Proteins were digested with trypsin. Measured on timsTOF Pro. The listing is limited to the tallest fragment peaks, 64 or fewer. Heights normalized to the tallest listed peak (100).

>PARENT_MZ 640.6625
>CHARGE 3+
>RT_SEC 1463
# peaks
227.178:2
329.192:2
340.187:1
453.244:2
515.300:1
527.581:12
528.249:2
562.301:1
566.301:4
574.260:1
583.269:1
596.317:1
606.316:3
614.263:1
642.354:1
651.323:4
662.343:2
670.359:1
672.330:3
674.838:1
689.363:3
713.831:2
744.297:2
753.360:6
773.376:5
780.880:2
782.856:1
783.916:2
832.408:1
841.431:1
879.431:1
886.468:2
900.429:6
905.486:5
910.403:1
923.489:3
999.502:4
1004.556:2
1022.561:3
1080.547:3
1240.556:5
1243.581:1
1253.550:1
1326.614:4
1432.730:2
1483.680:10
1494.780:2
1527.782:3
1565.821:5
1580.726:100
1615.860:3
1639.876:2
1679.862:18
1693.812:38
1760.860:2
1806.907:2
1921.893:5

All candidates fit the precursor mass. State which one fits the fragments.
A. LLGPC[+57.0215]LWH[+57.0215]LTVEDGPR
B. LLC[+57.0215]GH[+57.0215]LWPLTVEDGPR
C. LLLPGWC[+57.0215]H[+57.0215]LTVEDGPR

C.

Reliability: good
Peaks accounted for: 227.18 is b2 | 329.19 is y3 | 527.58 is y13(3+) | 672.33 is y6 | 713.83 is y11(2+) | 773.38 is y7 | 886.47 is y8 | 1080.55 is y9 | 1240.56 is y10 | 1483.68 is y12 | 1580.73 is y13 | 1693.81 is y14 | 1806.91 is y15